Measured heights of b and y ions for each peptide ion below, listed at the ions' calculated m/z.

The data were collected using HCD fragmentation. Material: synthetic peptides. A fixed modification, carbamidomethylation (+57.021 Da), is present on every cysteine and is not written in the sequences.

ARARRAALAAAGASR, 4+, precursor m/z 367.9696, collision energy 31
167.098 3 y_3++
175.119 13 y_1+
195.608 1 y_4++
204.466 2 b_5+++
228.146 3 b_2+
231.127 3 y_5++
251.825 9 b_7+++
262.151 20 y_2+
289.519 11 b_8+++
306.196 1 b_5++
313.198 31 b_9+++
333.188 19 y_3+
336.877 26 b_10+++
341.715 1 b_6++
360.556 9 b_11+++
377.233 7 b_7++
379.564 5 b_12+++
390.210 100 y_4+
433.775 22 b_8++
461.247 41 y_5+
469.294 56 b_9++
504.812 39 b_10++
532.284 11 y_6+
540.331 3 b_11++
568.842 5 b_12++
603.321 3 y_7+

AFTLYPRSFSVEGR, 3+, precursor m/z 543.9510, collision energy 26
219.113 11 b_2+
232.140 4 y_2+
320.160 5 b_3+
517.773 26 y_9++
547.283 1 y_5+
599.304 47 y_10++
655.846 35 y_11++
706.370 100 y_12++
779.904 3 y_13++

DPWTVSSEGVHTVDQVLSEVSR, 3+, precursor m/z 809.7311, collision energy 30
175.119 9 y_1+
213.087 36 b_2+
262.151 6 y_2+
361.219 3 y_3+
399.166 39 b_3+
490.262 5 y_4+
500.214 29 b_4+
577.294 22 y_5+
598.273 1 b_11++
599.282 3 b_5+
648.796 3 b_12++
685.357 27 y_12++
690.378 26 y_6+
698.331 5 b_13++
734.891 3 y_13++
763.402 21 y_14++
789.446 12 y_7+
827.923 9 y_15++
871.439 31 y_16++
914.955 97 y_17++
917.505 21 y_8+
964.490 92 y_18++
1015.013 100 y_19++
1032.532 29 y_9+
1108.053 35 y_20++
1131.600 17 y_10+
1232.648 29 y_11+
1369.707 13 y_12+

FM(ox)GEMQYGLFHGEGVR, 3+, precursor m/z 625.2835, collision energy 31
175.119 17 y_1+
295.111 29 b_2+
327.670 25 y_6++
331.209 21 y_3+
401.204 19 y_7++
457.746 4 y_8++
460.251 5 y_4+
481.175 6 b_4+
486.257 27 y_9++
517.273 69 y_5+
567.788 42 y_10++
631.817 6 y_11++
654.332 66 y_6+
697.338 40 y_12++
761.859 4 y_13++
790.370 100 y_14++
801.400 58 y_7+
863.887 11 y_15++
914.484 16 y_8+
971.506 68 y_9+
1134.569 45 y_10+
1262.628 6 y_11+

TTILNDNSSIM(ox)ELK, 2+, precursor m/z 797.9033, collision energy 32
147.113 20 y_1+
203.103 92 b_2+
260.197 24 y_2+
316.187 55 b_3+
389.239 16 y_3+
429.271 12 b_4+
536.275 53 y_4+
640.314 6 y_11++
649.359 18 y_5+
736.391 29 y_6+
823.423 33 y_7+
937.466 37 y_8+
1052.493 47 y_9+
1166.536 100 y_10+
1279.620 59 y_11+
1392.704 10 y_12+

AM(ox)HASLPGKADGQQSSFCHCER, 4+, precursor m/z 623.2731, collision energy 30
175.119 17 y_1+
219.080 14 b_2+
301.129 7 y_4++
356.139 17 b_3+
427.176 21 b_4+
454.679 14 y_6++
464.192 24 y_3+
470.226 7 b_14+++
498.195 7 y_7++
514.208 7 b_5+
541.711 7 y_8++
548.266 7 b_11++
570.576 3 y_14+++
601.251 38 y_4+
621.934 100 y_16+++
627.292 31 b_6+
659.628 7 y_17+++
688.639 21 y_18+++
698.280 38 y_11++
712.318 38 y_19+++
755.794 38 y_12++
758.004 69 y_20+++
761.282 31 y_5+
781.366 7 b_8+
791.312 66 y_13++
883.870 17 y_15++
908.350 21 y_6+
932.397 41 y_16++
995.382 21 y_7+
1032.455 14 y_18++
1082.414 21 y_8+

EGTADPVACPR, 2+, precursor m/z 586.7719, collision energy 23
187.071 2 b_2+
272.172 7 y_2+
288.119 11 b_3+
350.184 18 y_6++
359.156 4 b_4+
407.697 4 y_7++
432.202 10 y_3+
474.183 21 b_5+
493.740 4 y_9++
503.239 14 y_4+
522.251 1 y_10++
602.308 3 y_5+
670.304 3 b_7+
699.361 100 y_6+
741.341 2 b_8+
814.388 24 y_7+
885.425 10 y_8+
901.372 2 b_9+
986.472 1 y_9+

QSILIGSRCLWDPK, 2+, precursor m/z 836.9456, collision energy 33
147.113 9 y_1+
216.098 7 b_2+
244.166 100 y_2+
329.182 7 b_3+
359.193 2 y_3+
442.266 4 b_4+
545.272 2 y_4+
729.400 2 y_12++
818.387 1 y_6+
1015.535 2 b_9+
1118.541 10 y_9+
1128.619 3 b_10+
1231.625 6 y_10+
1314.699 5 b_11+
1344.709 5 y_11+
1429.726 79 b_12+
1457.793 1 y_12+
1544.825 1 y_13+

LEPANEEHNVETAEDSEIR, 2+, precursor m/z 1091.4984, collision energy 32
175.119 9 y_1+
243.134 10 b_2+
288.203 16 y_2+
340.187 1 b_3+
417.246 1 y_3+
504.278 26 y_4+
525.267 1 b_5+
619.305 8 y_5+
654.309 3 b_6+
700.326 5 y_12++
748.347 8 y_6+
783.352 2 b_7+
819.384 6 y_7+
829.369 2 y_14++
886.390 8 y_15++
920.411 23 b_8+
921.909 2 y_16++
970.435 100 y_17++
1004.443 1 b_18++
1034.454 6 b_9+
1034.956 2 y_18++
1049.475 27 y_9+
1133.522 4 b_10+
1148.543 16 y_10+
1262.586 28 y_11+
1399.645 21 y_12+
1528.687 9 y_13+
1657.730 4 y_14+
1678.719 2 b_15+
1771.773 3 y_15+
1842.810 1 y_16+
1939.863 2 y_17+

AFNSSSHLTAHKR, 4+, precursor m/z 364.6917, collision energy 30
175.119 52 y_1+
219.113 16 b_2+
220.640 19 y_3++
256.159 7 y_4++
288.172 12 y_7+++
303.214 29 y_2+
306.682 11 y_5++
317.182 9 y_8+++
346.193 4 y_9+++
363.224 16 y_6++
375.204 7 y_10+++
431.754 45 y_7++
440.273 28 y_3+
462.241 4 y_12+++
475.270 37 y_8++
511.310 34 y_4+
518.786 32 y_9++
562.302 45 y_10++
612.358 100 y_5+
619.323 26 y_11++
725.442 64 y_6+
862.501 7 y_7+
949.533 5 y_8+

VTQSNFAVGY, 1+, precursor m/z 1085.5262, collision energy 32
201.123 26 b_2+
239.103 22 y_2+
329.182 42 b_3+
416.214 32 b_4+
677.325 100 b_6+
748.362 82 b_7+
847.431 24 b_8+

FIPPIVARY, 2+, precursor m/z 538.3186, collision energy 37
182.081 2 y_1+
261.160 5 b_2+
338.182 1 y_2+
359.716 61 y_6++
408.242 72 y_7++
409.219 8 y_3+
508.288 42 y_4+
621.372 30 y_5+
718.425 100 y_6+
815.477 55 y_7+

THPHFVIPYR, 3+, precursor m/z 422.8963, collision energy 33
175.119 27 y_1+
218.121 10 y_3++
237.116 7 b_4++
239.114 31 b_2+
310.651 22 b_5++
336.167 2 b_3+
338.182 9 y_2+
360.185 7 b_6++
435.235 100 y_3+
466.261 16 y_7++
473.226 32 b_4+
514.787 5 y_8++
548.319 32 y_4+
620.294 16 b_5+
647.388 23 y_5+
719.362 8 b_6+
794.456 24 y_6+
931.515 2 y_7+

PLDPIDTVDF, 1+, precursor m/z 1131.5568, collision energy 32
211.144 12 b_2+
326.171 100 b_3+
423.224 21 b_4+
536.308 14 b_5+
651.335 25 b_6+
752.383 15 b_7+
806.393 12 y_7+
966.478 7 b_9+